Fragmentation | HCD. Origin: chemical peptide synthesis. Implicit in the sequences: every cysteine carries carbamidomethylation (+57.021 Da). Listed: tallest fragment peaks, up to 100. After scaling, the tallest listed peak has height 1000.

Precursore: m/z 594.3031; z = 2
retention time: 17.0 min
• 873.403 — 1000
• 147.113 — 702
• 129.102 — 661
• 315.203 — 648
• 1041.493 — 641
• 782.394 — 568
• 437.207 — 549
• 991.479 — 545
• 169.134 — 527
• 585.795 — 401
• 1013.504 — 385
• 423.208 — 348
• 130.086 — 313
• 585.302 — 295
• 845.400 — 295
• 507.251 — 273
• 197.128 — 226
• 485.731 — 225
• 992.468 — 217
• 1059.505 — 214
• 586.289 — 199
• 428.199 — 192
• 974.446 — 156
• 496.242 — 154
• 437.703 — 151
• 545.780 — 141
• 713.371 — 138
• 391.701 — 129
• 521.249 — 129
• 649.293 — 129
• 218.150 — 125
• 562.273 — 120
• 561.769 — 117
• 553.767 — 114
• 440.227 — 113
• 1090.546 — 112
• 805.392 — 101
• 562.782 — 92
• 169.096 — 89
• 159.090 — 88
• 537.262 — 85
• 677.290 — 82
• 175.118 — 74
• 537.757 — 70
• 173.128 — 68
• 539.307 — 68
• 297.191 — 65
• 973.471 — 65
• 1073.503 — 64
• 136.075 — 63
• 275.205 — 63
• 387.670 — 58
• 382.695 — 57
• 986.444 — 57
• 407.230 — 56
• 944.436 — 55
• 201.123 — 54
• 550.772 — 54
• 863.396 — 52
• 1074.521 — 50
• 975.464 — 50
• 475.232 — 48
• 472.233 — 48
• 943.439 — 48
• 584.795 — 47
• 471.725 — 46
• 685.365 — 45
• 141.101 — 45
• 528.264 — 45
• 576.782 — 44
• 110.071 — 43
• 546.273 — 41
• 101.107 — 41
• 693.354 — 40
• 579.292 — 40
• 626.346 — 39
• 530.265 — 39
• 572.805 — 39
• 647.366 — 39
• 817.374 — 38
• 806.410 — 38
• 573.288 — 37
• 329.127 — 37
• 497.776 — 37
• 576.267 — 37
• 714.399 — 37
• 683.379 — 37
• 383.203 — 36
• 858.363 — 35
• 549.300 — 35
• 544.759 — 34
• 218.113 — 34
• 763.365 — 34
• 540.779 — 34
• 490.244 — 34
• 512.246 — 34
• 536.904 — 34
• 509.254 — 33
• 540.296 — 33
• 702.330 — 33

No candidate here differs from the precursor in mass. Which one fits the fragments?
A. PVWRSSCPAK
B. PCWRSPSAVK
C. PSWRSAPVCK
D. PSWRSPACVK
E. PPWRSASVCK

PVWRSSCPAK, labeled A. Match counts for b and y ions: 21 for A, 6 for B, 7 for C, 8 for D and 7 for E.

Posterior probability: 0.99
Fragment ions: imm K at 101.107; y1-H2O at 129.102; y1-NH3 at 130.086; internal-PA-CO at 141.101; y1 at 147.113; imm W at 159.090; internal-PA at 169.096; a2 at 169.134; b2 at 197.128; y2-NH3 at 201.123; y2 at 218.150; y3-H2O at 297.191; y3 at 315.203; internal-CPA at 329.127; b3 at 383.203; b7-H2O++ at 428.199; b7++ at 437.207; y4 at 475.232; b8++ at 485.731; y8++ at 496.242; b9-H2O++ at 512.246; b9++ at 521.249; y9-NH3++ at 537.262; b4 at 539.307; y9++ at 545.780; y5 at 562.273; parent-H2O++ at 585.302; parent-NH3++ at 585.795; b5 at 626.346; y6 at 649.293; b6 at 713.371; y7 at 805.392; b7 at 873.403; y8-H2O at 973.471; y8-NH3 at 974.446; y8 at 991.479; a9 at 1013.504; b9 at 1041.493; y9 at 1090.546